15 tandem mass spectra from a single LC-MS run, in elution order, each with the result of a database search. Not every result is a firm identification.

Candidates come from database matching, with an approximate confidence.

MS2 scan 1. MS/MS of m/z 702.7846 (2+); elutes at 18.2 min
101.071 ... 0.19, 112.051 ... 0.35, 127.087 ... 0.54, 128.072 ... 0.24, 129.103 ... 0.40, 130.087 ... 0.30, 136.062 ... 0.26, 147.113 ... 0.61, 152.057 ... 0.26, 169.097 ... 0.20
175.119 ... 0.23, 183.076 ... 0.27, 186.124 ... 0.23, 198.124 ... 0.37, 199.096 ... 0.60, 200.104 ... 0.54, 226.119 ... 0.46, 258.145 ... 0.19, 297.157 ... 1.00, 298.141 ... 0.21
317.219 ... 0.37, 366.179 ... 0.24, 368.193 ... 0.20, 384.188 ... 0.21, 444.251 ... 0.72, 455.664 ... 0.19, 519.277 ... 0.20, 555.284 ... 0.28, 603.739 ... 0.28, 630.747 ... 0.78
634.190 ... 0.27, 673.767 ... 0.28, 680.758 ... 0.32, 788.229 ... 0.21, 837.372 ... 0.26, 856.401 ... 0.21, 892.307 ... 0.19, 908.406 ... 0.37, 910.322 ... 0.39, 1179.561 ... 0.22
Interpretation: AQPAQPADEPAEK plus an iron(III) ion in place of three protons (+52.911 Da), site not determined (uncertain)
Fragment assignments: imm Q at 101.071 | y1-H2O at 129.103 | y1-NH3 at 130.087 | y1 at 147.113 | b2-NH3 at 183.076 | b2 at 200.104 | y2-H2O at 258.145 | b3 at 297.157 | int EPA at 298.141 | b4 at 368.193 | y4 at 444.251 | y5-H2O at 555.284

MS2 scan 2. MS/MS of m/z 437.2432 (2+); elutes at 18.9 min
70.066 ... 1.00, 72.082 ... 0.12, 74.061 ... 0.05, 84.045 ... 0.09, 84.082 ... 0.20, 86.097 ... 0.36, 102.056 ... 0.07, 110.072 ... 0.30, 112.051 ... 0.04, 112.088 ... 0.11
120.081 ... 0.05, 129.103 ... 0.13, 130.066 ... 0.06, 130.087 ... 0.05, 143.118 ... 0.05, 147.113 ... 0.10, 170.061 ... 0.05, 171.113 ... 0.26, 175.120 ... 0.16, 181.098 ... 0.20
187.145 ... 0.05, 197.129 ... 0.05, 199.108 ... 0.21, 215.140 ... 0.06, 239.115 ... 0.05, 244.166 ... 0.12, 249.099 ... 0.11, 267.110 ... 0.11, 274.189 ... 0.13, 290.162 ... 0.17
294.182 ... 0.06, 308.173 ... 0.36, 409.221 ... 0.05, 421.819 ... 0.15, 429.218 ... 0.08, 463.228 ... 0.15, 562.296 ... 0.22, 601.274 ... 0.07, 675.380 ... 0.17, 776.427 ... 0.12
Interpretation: PTIVSNSR (secure)
Fragment assignments: imm P at 70.066 | imm V at 72.082 | imm T at 74.061 | imm L/I at 86.097 | imm R-NH3 at 112.088 | a2 at 171.113 | y1 at 175.120 | b2-H2O at 181.098 | int TI-CO at 187.145 | int TI-H2O at 197.129 | b2 at 199.108 | int TI at 215.140 | b3-H2O at 294.182 | y4 at 463.228 | y5 at 562.296 | y6 at 675.380 | y7 at 776.427

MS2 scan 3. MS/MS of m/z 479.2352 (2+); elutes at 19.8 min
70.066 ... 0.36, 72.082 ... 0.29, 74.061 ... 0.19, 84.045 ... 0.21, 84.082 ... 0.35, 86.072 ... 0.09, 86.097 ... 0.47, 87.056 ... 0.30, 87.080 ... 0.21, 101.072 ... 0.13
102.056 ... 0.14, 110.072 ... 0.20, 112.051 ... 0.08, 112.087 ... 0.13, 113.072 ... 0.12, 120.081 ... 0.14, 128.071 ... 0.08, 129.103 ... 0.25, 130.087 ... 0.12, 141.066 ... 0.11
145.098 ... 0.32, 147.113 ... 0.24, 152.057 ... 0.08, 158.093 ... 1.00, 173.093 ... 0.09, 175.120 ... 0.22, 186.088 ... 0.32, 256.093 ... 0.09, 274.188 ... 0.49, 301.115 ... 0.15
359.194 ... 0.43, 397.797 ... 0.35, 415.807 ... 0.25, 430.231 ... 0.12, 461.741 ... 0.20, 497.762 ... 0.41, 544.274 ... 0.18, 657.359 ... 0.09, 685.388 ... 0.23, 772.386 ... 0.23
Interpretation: [Carbamidomethyl]-GADINAPDK (favoured)
Fragment assignments: imm P at 70.066 | imm K-NH3 at 84.082 | imm L/I at 86.097 | a1 at 87.056 | y1-H2O at 129.103 | y1-NH3 at 130.087 | y1 at 147.113 | a2 at 158.093 | b2 at 186.088 | b3 at 301.115 | y3 at 359.194 | y4 at 430.231 | y5 at 544.274 | y6 at 657.359 | y7 at 772.386

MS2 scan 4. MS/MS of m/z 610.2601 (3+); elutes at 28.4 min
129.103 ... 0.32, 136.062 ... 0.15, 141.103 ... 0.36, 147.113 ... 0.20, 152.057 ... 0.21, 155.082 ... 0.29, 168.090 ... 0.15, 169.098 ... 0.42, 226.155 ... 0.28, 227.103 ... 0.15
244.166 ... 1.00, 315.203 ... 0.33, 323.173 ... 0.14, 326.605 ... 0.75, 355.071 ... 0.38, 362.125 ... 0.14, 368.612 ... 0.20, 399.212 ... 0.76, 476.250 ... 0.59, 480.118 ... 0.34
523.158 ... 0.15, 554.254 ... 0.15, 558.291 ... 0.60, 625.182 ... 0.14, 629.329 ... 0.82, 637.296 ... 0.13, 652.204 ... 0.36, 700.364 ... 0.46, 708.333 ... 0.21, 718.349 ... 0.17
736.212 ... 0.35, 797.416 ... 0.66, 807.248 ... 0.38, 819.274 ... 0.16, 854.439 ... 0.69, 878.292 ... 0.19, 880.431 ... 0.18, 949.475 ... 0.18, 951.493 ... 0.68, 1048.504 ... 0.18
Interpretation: APEQEQAAPGPAAGGEAPK plus an iron(III) ion in place of three protons (+52.911 Da), site not determined (probable)
Fragment assignments: y1-H2O at 129.103 | a2 at 141.103 | y1 at 147.113 | int PG at 155.082 | b2 at 169.098 | y2-H2O at 226.155 | y2 at 244.166 | y3 at 315.203 | int APGP at 323.173 | y9(2+) at 399.212 | y11(2+) at 476.250 | y6 at 558.291 | y7 at 629.329 | y8 at 700.364 | b6 at 736.212 | y9 at 797.416 | b7 at 807.248 | y10 at 854.439 | b8 at 878.292 | y11 at 951.493

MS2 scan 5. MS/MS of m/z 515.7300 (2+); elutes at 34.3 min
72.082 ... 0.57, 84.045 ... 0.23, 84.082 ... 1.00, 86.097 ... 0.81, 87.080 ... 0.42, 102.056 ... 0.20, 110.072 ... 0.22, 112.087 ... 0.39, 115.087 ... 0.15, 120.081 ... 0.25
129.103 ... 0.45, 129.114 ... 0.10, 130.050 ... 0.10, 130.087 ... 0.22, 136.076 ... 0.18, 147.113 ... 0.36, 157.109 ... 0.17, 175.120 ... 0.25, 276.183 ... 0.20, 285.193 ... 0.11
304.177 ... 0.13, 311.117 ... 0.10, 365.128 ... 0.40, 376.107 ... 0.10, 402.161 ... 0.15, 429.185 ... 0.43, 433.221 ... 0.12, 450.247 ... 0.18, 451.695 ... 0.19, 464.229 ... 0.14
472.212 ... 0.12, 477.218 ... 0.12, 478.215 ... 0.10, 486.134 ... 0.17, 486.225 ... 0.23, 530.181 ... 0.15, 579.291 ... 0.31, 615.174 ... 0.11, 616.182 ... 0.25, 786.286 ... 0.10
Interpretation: RFEELGVK and an iron(III) ion in place of three protons (+52.911 Da), position not fixed by the fragments (uncertain)
Fragment assignments: imm V at 72.082 | imm E-H2O at 84.045 | imm K-NH3 at 84.082 | imm L/I at 86.097 | imm E at 102.056 | imm R-NH3 at 112.087 | imm F at 120.081 | y1-H2O at 129.103 | a1 at 129.114 | y1-NH3 at 130.087 | y1 at 147.113 | a2 at 276.183 | y3-H2O at 285.193 | b2 at 304.177 | b3 at 486.134 | b4 at 615.174

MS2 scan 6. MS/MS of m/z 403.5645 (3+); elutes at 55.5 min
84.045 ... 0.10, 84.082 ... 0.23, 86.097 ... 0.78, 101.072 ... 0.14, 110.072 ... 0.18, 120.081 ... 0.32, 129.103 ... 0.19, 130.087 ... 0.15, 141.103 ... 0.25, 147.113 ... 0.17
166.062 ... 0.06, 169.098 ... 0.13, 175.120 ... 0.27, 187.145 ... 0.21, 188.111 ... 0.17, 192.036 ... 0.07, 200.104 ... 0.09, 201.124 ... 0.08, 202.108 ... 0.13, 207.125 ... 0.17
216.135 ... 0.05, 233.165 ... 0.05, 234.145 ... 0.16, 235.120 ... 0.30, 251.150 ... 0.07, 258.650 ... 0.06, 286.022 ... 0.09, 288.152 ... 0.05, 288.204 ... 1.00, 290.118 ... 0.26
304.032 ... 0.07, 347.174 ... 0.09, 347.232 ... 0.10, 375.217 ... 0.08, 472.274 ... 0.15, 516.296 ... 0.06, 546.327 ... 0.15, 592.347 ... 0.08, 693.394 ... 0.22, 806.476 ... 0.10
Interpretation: PAPHLFAQLSK (secure)
Fragment assignments: imm Q-NH3 at 84.045 | imm K-NH3 at 84.082 | imm L/I at 86.097 | imm Q at 101.072 | imm H at 110.072 | imm F at 120.081 | y1-H2O at 129.103 | y1-NH3 at 130.087 | a2 at 141.103 | y1 at 147.113 | b2 at 169.098 | int AQ at 200.104 | int LS at 201.124 | b4(2+) at 202.108 | int PH-CO at 207.125 | y2-H2O at 216.135 | y2 at 234.145 | int PH at 235.120 | int HL at 251.150 | b5(2+) at 258.650 | int FAQ at 347.174 | y3 at 347.232 | y8(2+) at 472.274 | b5 at 516.296 | y5 at 546.327 | y6 at 693.394 | y7 at 806.476

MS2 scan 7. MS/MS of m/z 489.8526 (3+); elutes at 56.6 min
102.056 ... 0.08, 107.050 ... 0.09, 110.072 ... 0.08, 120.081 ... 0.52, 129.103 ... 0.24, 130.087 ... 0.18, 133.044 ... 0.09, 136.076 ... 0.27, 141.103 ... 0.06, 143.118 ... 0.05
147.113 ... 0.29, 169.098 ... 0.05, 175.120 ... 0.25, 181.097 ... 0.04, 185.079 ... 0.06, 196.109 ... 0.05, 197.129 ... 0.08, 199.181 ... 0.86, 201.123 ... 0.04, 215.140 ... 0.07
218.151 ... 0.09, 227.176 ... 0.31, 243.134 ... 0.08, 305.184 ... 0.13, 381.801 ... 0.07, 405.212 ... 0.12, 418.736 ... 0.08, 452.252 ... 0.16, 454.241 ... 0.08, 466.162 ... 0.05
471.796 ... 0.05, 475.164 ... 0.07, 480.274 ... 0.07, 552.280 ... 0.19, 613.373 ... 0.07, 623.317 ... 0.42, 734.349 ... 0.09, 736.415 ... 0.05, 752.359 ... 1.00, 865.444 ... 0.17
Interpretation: YQIDPDAC[Carbamidomethyl]FSAK and an iron(III) ion in place of three protons (+52.911 Da), position not fixed by the fragments (uncertain)
Fragment assignments: imm F at 120.081 | y1-H2O at 129.103 | y1-NH3 at 130.087 | imm C(cam) at 133.044 | imm Y at 136.076 | y1 at 147.113 | y2-NH3 at 201.123 | y2 at 218.151 | y3 at 305.184 | b3 at 405.212 | y4 at 452.252

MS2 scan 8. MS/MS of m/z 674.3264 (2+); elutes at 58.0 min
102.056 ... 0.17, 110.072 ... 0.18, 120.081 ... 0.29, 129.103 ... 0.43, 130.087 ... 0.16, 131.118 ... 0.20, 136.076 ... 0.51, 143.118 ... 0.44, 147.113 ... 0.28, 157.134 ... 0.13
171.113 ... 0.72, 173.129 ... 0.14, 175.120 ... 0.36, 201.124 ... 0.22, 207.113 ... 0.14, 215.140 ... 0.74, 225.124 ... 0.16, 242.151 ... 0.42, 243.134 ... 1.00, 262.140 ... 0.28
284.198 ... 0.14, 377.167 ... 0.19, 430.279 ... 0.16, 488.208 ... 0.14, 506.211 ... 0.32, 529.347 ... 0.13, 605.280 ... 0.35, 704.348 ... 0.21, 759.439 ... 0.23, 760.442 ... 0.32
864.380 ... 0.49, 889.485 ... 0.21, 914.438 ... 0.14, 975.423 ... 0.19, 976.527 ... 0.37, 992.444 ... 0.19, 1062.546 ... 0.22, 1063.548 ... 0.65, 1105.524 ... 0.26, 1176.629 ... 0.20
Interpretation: LQ[Deamidated]IQC[Carbamidomethyl]VVEDDK (probable)
Fragment assignments: imm E at 102.056 | y1-H2O at 129.103 | y1-NH3 at 130.087 | y1 at 147.113 | a2 at 215.140 | b2-H2O at 225.124 | int IQ at 242.151 | b2 at 243.134 | y2 at 262.140 | y3 at 377.167 | y4 at 506.211 | y5 at 605.280 | y6 at 704.348 | y7 at 864.380 | y8 at 992.444 | y9 at 1105.524

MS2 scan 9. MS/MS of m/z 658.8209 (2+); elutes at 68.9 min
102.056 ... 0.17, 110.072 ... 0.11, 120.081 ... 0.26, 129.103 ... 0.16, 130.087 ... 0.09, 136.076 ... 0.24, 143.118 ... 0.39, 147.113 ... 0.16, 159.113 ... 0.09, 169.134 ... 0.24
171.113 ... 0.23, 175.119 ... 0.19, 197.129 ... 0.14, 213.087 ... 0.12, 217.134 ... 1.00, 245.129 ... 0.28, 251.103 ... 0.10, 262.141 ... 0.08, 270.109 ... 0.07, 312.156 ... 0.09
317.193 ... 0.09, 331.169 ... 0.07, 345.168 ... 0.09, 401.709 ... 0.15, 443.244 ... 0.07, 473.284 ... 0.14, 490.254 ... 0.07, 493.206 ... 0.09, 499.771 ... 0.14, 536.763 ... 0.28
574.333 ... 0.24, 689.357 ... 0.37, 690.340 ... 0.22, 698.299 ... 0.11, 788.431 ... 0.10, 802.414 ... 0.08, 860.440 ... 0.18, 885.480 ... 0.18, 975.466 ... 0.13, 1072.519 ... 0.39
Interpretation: PFPDGLAEDIDK (secure)
Fragment assignments: imm E at 102.056 | imm F at 120.081 | y1-H2O at 129.103 | y1-NH3 at 130.087 | int GL-CO at 143.118 | y1 at 147.113 | int GL at 171.113 | int PD at 213.087 | a2 at 217.134 | b2 at 245.129 | y2 at 262.141 | int PDG at 270.109 | y4 at 490.254 | y10(2+) at 536.763 | y8 at 860.440 | y9 at 975.466 | y10 at 1072.519

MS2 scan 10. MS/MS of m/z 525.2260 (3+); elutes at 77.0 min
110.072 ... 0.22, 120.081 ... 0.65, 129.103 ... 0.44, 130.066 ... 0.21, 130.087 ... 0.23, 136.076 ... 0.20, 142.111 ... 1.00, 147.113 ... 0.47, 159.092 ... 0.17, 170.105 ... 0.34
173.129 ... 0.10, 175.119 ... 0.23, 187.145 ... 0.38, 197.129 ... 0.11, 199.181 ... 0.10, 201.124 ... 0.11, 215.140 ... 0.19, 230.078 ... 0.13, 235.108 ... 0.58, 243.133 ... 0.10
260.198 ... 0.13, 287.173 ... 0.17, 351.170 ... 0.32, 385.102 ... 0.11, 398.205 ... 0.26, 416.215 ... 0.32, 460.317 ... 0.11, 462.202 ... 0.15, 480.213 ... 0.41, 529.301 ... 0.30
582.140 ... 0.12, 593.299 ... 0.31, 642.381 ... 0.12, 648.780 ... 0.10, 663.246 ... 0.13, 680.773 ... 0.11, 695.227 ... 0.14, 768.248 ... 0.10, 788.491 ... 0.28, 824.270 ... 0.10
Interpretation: TLNDELEIIEGM[Oxidation]K with an iron(III) ion in place of three protons (+52.911 Da); the site is not settled (uncertain)
Fragment assignments: y1-H2O at 129.103 | y1-NH3 at 130.087 | y1 at 147.113 | a2 at 187.145 | b2-H2O at 197.129 | b2 at 215.140 | y3-CH4SO at 287.173 | y3 at 351.170 | y4-CH4SO at 416.215 | y4-H2O at 462.202 | y4 at 480.213 | y5-CH4SO at 529.301 | y5 at 593.299 | y6-CH4SO at 642.381

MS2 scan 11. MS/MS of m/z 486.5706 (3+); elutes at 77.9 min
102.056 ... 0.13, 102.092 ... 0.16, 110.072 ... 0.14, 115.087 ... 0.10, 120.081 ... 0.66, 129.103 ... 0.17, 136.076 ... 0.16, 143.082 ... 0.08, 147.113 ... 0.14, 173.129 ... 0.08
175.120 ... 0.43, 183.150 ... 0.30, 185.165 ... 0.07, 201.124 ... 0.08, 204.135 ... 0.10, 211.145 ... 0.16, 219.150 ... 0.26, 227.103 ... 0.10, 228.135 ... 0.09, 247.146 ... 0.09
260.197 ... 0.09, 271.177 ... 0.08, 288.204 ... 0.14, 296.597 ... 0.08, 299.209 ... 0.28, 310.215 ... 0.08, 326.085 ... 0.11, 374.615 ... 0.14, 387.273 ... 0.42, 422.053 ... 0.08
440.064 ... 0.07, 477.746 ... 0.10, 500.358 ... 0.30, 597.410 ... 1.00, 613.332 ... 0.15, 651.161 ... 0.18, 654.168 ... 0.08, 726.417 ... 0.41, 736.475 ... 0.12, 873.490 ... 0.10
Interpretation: NPEQEPIPIVLR and an iron(III) ion in place of three protons (+52.911 Da), position not fixed by the fragments (probable)
Fragment assignments: imm E at 102.056 | y1 at 175.120 | y2-NH3 at 271.177 | y2 at 288.204 | y5(2+) at 299.209 | int PIV at 310.215 | y3 at 387.273 | int E[Cation:Fe]QE-H2O at 422.053 | int E[Cation:Fe]QE at 440.064 | y4 at 500.358 | y5 at 597.410 | b5 at 651.161

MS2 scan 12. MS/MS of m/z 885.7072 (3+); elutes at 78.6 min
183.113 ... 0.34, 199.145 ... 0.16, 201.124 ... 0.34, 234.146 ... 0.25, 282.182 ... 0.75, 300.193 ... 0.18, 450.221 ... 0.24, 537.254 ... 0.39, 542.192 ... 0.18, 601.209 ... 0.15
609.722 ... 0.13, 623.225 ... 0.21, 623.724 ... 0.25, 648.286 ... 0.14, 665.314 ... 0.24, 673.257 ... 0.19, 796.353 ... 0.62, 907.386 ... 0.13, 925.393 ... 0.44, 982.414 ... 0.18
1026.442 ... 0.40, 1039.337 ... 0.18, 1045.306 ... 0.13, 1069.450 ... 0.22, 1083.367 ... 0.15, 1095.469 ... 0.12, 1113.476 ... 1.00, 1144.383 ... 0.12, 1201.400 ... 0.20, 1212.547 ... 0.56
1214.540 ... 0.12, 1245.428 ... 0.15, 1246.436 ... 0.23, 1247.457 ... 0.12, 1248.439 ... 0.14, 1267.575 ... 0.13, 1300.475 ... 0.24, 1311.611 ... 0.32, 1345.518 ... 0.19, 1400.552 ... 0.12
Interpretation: VTVVC[Carbamidomethyl]EPEDYVVVSTEMQSSESK, carrying an iron(III) ion in place of three protons (+52.911 Da) at an undetermined site (probable)
Fragment assignments: b2-H2O at 183.113 | int VV at 199.145 | b2 at 201.124 | y2 at 234.146 | b3-H2O at 282.182 | b3 at 300.193 | y4 at 450.221 | y5 at 537.254 | y6-NH3 at 648.286 | y6 at 665.314 | y7 at 796.353 | y8-H2O at 907.386 | y8 at 925.393 | y9 at 1026.442 | y10-H2O at 1095.469 | y10 at 1113.476 | y11 at 1212.547 | b10 at 1245.428 | b10 13C at 1246.436 | y12 at 1311.611

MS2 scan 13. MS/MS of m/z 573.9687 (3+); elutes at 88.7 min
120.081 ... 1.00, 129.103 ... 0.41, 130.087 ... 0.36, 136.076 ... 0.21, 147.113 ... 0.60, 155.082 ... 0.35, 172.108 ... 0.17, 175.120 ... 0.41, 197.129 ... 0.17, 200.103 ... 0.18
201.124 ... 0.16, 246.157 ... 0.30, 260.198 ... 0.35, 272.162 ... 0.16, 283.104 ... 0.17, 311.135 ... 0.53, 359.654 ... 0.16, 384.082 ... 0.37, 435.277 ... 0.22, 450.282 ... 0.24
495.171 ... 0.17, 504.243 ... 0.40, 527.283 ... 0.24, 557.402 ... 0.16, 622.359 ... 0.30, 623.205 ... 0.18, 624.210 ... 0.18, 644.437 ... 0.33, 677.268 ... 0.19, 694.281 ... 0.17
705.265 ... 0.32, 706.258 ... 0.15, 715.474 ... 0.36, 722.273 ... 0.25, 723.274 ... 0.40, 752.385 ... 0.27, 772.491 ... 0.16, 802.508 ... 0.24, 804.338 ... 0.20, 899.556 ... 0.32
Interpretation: QAQIEVVPSASALIIK with an iron(III) ion in place of three protons (+52.911 Da) (unlocalised) (probable)
Fragment assignments: y1-H2O at 129.103 | y1-NH3 at 130.087 | y1 at 147.113 | a2 at 172.108 | b2 at 200.103 | y2 at 260.198 | int SAL at 272.162 | b3-NH3 at 311.135 | y9(2+) at 450.282 | int PSASAL at 527.283 | y5 at 557.402 | b5 at 623.205 | y6 at 644.437 | y7 at 715.474 | b6 at 722.273 | y14-NH3(2+) at 752.385 | y8 at 802.508 | y9 at 899.556

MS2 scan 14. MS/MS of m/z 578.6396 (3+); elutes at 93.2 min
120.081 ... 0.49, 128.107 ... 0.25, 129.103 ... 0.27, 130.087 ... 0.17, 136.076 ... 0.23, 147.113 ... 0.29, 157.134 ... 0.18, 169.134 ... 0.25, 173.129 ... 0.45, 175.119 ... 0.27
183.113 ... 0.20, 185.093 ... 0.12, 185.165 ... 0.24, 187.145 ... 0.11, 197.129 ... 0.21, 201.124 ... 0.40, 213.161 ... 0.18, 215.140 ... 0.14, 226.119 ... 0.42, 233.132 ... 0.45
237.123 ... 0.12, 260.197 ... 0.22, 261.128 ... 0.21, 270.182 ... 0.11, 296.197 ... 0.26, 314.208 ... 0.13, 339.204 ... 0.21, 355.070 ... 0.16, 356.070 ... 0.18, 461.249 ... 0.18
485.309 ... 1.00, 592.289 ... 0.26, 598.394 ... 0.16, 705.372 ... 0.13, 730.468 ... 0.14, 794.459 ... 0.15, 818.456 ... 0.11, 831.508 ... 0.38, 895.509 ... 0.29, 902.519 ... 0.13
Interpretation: VTLVVGASQDIIPQLK with an iron(III) ion in place of three protons (+52.911 Da) (unlocalised) (uncertain)
Fragment assignments: y1-H2O at 129.103 | y1-NH3 at 130.087 | y1 at 147.113 | a2 at 173.129 | b2-H2O at 183.113 | b2 at 201.124 | y2 at 260.197 | b3-H2O at 296.197 | b3 at 314.208 | int IPQ at 339.204 | y4 at 485.309 | y5 at 598.394

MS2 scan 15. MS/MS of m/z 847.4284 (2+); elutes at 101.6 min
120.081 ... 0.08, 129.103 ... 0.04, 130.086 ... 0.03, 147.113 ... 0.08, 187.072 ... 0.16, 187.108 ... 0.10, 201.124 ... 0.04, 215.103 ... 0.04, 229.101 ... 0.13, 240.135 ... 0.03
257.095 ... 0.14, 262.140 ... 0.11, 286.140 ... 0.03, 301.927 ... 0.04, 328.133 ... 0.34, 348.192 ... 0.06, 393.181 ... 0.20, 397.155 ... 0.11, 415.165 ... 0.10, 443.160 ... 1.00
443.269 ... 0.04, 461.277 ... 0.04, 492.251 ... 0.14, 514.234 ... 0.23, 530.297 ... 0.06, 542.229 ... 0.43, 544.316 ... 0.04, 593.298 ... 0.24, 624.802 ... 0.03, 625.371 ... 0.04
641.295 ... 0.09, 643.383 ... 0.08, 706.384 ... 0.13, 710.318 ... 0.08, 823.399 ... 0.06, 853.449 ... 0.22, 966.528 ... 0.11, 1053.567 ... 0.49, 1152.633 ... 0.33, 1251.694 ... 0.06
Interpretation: C[Pyro-carbamidomethyl]IADVVSLFITVMDK (favoured)
Fragment assignments: imm F at 120.081 | y1-H2O at 129.103 | y1-NH3 at 130.086 | y1 at 147.113 | int AD at 187.072 | int VS at 187.108 | int SL at 201.124 | int DV at 215.103 | a2 at 229.101 | b2 at 257.095 | y2 at 262.140 | int ADV at 286.140 | b3 at 328.133 | int SLF at 348.192 | y3 at 393.181 | a4 at 415.165 | b4 at 443.160 | int SLFI at 461.277 | y4 at 492.251 | a5 at 514.234 | b5 at 542.229 | y5 at 593.298 | b6 at 641.295 | y6 at 706.384 | b7-H2O at 710.318 | b8-H2O at 823.399 | y7 at 853.449 | y8 at 966.528 | y9 at 1053.567 | y10 at 1152.633 | y11 at 1251.694

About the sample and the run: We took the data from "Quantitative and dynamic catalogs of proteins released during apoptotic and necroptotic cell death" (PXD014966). Biological source: Homo sapiens. Conditions of this sample: time: 3 h; method: label-free. Proteolysis: trypsin. Note that fragmentation was by HCD.